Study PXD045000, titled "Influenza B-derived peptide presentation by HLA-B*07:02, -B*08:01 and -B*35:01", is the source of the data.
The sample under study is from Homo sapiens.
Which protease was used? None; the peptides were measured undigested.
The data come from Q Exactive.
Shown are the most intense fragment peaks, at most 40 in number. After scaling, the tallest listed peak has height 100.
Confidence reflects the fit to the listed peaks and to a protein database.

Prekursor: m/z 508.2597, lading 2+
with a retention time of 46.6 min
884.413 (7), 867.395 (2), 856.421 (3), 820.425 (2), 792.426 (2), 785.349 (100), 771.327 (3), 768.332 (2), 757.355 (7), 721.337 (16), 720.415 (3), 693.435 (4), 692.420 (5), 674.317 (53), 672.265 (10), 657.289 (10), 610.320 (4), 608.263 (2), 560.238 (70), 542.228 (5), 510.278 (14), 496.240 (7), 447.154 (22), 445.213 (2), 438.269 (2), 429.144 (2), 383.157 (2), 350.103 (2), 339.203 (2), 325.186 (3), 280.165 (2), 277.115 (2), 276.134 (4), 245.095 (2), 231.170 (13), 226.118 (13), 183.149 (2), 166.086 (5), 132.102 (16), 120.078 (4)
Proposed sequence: IPM(ox)SDPQVL
Conf.: very high, 98%
Competing matches: none in contention
Elemental formula: C44H74N10O15S
Share of listed intensity explained: 70%
Protein's organism: Homo sapiens
Observed mass: 1014.505 Da
Residues whose order the peaks leave open: I1-S4
Peak labels: b7 (785.349), b5 (560.238), internal PM(ox)SD (447.154), y1 (132.102), y2 (231.170), internal PQ (226.118), b6 (657.289), internal PM(ox)SDPQ (672.265), a7 (757.355), b8 (884.413), b5-CH4SO (496.240), b5-H2O (542.228), internal PQV (325.186), a8 (856.421), b8-NH3 (867.395), b8-CH4SO (820.425), internal PM(ox) (245.095), a2 (183.149), y4-H2O (438.269), internal M(ox)SD (350.103), b4 (445.213)